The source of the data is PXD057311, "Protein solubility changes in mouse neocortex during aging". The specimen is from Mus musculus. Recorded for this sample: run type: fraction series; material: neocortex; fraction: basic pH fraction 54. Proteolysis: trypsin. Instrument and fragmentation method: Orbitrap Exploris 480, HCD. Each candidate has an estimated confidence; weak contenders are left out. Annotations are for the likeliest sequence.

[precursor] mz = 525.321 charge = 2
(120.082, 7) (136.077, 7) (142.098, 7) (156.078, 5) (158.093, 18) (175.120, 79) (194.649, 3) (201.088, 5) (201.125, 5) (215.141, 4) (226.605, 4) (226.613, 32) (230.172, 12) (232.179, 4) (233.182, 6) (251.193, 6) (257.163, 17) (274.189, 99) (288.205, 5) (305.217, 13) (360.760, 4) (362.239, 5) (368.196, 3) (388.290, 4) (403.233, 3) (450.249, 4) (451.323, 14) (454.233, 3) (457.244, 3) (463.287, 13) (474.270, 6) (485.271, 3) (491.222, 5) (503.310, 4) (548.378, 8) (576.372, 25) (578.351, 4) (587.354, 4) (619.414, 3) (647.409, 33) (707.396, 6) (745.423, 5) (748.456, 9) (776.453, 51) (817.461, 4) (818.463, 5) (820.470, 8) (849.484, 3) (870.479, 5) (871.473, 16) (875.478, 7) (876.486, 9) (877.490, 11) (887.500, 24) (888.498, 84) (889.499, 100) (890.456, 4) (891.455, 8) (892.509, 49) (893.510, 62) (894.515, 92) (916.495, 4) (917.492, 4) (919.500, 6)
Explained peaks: 158.093 = y1-NH3, 175.120 = y1, 257.163 = y2-NH3, 274.189 = y2, 305.217 = tag ion, 362.239 = b1, 403.233 = y3, 457.244 = y4-NH3, 463.287 = b2, 474.270 = y4, 548.378 = a3, 576.372 = b3, 587.354 = y5, 619.414 = a4, 647.409 = b4, 748.456 = a5, 776.453 = b5
Best hit: (tmtpro)-GTLAEVR, probability 0.99
Formula: C39[13C]7H81N11[15N]2O14
Monoisotopic mass: 1048.6201 Da
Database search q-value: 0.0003
Protein match: N-lysine methyltransferase SMYD2 (Smyd2, Q8R5A0)
Organism: Mus musculus
Neutral mass: 1048.627 Da
Order taken from the database: none